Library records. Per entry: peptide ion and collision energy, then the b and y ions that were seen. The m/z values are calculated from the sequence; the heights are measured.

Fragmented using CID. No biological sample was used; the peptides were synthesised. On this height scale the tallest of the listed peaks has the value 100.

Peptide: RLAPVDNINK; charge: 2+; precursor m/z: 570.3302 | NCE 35
261.16  29 y2
269.18  1 b5(2+)
270.19  4 b2
302.16  1 y5(2+)
326.69  1 b6(2+)
341.23  23 b3
374.24  5 y3
383.71  2 b7(2+)
400.22  1 y7(2+)
435.74  1 y8(2+)
438.28  1 b4
440.26  6 b8(2+)
488.28  68 y4
492.28  1 y9(2+)
497.28  3 b9(2+)
537.35  24 b5
603.31  5 y5
652.38  100 b6
702.38  1 y6
766.42  48 b7
799.43  11 y7
870.47  3 y8
879.50  60 b8
983.55  4 y9
993.55  30 b9

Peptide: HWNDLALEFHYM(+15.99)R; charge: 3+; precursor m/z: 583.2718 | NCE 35
175.12  3 y1
243.11  6 y3(2+)
277.11  6 b4(2+)
311.64  8 y4(2+)
322.15  56 y2
324.15  21 b2
369.17  9 b6(2+)
385.18  24 y5(2+)
438.19  9 b3
485.22  28 y3
490.24  10 b8(2+)
506.24  18 y7(2+)
541.76  15 y8(2+)
553.22  61 b4
563.77  36 b9(2+)
598.30  21 y9(2+)
622.28  32 y4
632.30  20 b10(2+)
655.81  32 y10(2+)
666.30  20 b5
712.84  74 y11(2+)
713.83  29 b11(2+)
737.34  47 b6
769.35  32 y5
805.87  100 y12(2+)
850.42  19 b7
898.39  18 y6
979.46  17 b8
1011.47  5 y7
1082.51  4 y8
1126.53  11 b9
1310.62  1 y10

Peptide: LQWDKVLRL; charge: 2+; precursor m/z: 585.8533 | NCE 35
242.15  30 b2
250.68  1 y4(2+)
288.20  10 y2
314.73  3 y5(2+)
336.18  1 b5(2+)
372.24  1 y6(2+)
401.29  19 y3
428.23  5 b3
442.26  1 b7(2+)
465.28  69 y7(2+)
500.36  30 y4
520.31  61 b8(2+)
529.31  83 y8(2+)
543.26  9 b4
628.45  43 y5
671.35  2 b5
743.48  38 y6
770.42  7 b6
883.50  5 b7
929.56  100 y7
1039.60  1 b8
1057.62  1 y8

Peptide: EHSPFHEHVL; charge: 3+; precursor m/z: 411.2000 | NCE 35
132.10  18 y1
134.06  1 b2(2+)
226.10  1 b4(2+)
231.17  23 y2
249.14  27 y4(2+)
267.11  8 b2
299.63  1 b5(2+)
317.67  18 y5(2+)
354.14  23 b3
368.16  26 b6(2+)
368.23  26 y3
391.20  3 y6(2+)
432.69  1 b7(2+)
439.73  27 y7(2+)
451.19  1 b4
483.25  100 y8(2+)
497.27  7 y4
501.21  42 b8(2+)
550.75  86 b9(2+)
551.78  41 y9(2+)
598.26  2 b5
634.33  5 y5
735.32  3 b6
781.40  1 y6
864.36  1 b7
878.45  1 y7
965.48  1 y8
1001.42  1 b8

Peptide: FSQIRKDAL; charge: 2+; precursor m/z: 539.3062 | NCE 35
203.14  6 y2
235.11  11 b2
318.17  2 y3
358.23  1 y6(2+)
363.17  9 b3
380.73  4 b6(2+)
422.26  34 y7(2+)
438.24  100 b7(2+)
446.26  12 y4
465.77  99 y8(2+)
473.76  73 b8(2+)
476.25  3 b4
602.36  31 y5
632.35  16 b5
715.45  37 y6
760.45  21 b6
843.50  23 y7
875.47  16 b7
930.54  8 y8
946.51  3 b8

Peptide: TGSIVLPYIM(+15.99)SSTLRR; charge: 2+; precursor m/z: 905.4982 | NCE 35
331.22  5 y2
359.19  8 b4
444.30  2 y3
458.26  18 b5
490.27  2 y8(2+)
545.35  7 y4
571.34  14 b6
620.33  17 y10(2+)
632.38  11 y5
668.40  4 b7
676.87  26 y11(2+)
719.42  10 y6
726.41  100 y12(2+)
782.95  21 y13(2+)
818.44  8 b15(2+)
826.46  11 y14(2+)
831.46  20 b8
854.97  17 y15(2+)
866.45  12 y7
944.55  5 b9
979.54  63 y8
1091.58  1 b10
1142.60  3 y9
1178.61  10 b11
1239.65  26 y10
1265.64  1 b12
1352.74  18 y11
1451.80  2 y12
1479.78  2 b14
1564.89  1 y13
1635.88  29 b15

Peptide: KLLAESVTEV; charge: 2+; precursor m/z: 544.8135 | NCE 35
242.19  3 b2
247.13  9 y2
278.18  1 b5(2+)
321.69  1 b6(2+)
348.18  9 y3
355.27  7 b3
371.23  1 b7(2+)
421.75  6 b8(2+)
426.31  8 b4
447.24  2 y4
486.27  100 b9(2+)
534.28  8 y5
555.35  18 b5
642.38  2 b6
663.32  3 y6
734.36  5 y7
741.45  20 b7
842.50  39 b8
847.44  1 y8
960.52  1 y9
971.54  61 b9